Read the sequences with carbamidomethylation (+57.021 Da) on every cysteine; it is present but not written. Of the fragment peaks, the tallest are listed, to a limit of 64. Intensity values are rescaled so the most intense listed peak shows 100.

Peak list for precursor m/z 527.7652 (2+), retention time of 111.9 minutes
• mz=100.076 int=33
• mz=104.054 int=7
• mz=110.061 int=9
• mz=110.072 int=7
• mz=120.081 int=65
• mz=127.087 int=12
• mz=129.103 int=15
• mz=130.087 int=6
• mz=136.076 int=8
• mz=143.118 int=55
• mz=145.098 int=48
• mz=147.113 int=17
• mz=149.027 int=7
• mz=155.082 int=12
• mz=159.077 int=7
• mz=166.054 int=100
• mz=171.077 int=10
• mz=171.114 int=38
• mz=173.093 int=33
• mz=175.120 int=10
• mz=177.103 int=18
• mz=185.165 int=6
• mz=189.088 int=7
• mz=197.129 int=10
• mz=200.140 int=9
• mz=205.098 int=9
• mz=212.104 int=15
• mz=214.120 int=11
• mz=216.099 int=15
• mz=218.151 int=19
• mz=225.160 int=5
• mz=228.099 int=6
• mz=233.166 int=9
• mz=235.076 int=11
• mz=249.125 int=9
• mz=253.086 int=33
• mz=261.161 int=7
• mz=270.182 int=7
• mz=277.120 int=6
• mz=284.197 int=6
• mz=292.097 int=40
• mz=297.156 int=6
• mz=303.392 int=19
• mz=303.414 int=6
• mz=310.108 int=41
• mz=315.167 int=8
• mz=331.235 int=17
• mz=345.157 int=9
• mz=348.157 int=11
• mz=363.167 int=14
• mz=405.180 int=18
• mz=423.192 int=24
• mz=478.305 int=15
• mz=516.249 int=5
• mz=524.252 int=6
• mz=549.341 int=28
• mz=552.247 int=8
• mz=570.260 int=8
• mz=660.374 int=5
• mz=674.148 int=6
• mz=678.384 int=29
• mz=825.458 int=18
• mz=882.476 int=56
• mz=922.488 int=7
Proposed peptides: {"GLVNTFIGSM(+15.99)": "99%"}
Elemental formula: C46H75N11O15S
Intensity explained: 49%
Cleavages seen: 7 of 9
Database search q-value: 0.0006
Observed mass: 1053.516 Da
Termini: one end was not made by the enzyme
Order not fixed by the main ion series: G1-L2, N4-T5
Interpreted peaks:
m/z 104.054: imm(M)
m/z 120.081: imm(F)
m/z 143.118: a2
m/z 166.054: y1
m/z 171.114: b2
m/z 189.088: y2-64
m/z 214.120: internal-VN
m/z 216.099: internal-NT
m/z 233.166: internal-FI-28
m/z 235.076: y2-18
m/z 249.125: internal-TF
m/z 253.086: y2
m/z 261.161: internal-FI
m/z 270.182: b3
m/z 292.097: y3-18
m/z 297.156: internal-VNT-18
m/z 310.108: y3
m/z 315.167: internal-VNT
m/z 345.157: internal-NTF-18
m/z 363.167: internal-NTF
m/z 405.180: y4-18
m/z 423.192: y4
m/z 552.247: y5-18
m/z 570.260: y5

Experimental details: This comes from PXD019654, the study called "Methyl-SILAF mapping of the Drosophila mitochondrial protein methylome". Sample source (organism): Drosophila melanogaster. Digestion enzyme: trypsin. Tandem mass spectra were obtained by HCD.